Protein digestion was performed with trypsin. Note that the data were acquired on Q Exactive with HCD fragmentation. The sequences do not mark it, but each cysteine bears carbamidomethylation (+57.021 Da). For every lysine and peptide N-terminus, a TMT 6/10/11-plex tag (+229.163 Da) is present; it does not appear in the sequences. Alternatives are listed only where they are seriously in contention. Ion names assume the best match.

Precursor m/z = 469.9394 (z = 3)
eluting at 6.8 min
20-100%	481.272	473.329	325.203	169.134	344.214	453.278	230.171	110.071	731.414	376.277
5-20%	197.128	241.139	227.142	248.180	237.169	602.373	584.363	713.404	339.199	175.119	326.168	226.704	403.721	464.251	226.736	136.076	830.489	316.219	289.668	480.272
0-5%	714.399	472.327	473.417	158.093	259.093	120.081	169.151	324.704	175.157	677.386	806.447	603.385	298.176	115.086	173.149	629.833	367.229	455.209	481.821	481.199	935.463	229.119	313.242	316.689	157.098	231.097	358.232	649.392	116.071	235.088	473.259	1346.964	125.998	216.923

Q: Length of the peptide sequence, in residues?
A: Its length is 8 residues.

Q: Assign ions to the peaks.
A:
ion	m/z
b2	481.272
y2	473.329
internal-PV-CO	169.134
b1	344.214
a2	453.278
cleaved tag	230.171
immonium H	110.071
y4	731.414
y1	376.277
internal-PV	197.128
b2++	241.139
y2++	237.169
y3	602.373
y3-H2O	584.363
y4-H2O	713.404
b4++	339.199
internal-PVE	326.168
b5++	403.721
y5	830.489
a1	316.219
b3++	289.668
y4-NH3	714.399
internal-EE	259.093
b4	677.386
b5	806.447
y3 M+1	603.385
internal-PVEE	455.209
b6	935.463
internal-VE	229.119
internal-EE-CO	231.097
a4	649.392

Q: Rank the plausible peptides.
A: NHPVEEPK [90%]

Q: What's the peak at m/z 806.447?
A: The ion observed at m/z 806.447 is b5. It represents the first 5 residues (NHPVE), charge 1+.

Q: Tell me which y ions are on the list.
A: y1, y2, y3, y4 and y5.

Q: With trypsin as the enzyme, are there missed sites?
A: None.

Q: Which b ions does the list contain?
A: b1, b2, b3, b4, b5 and b6.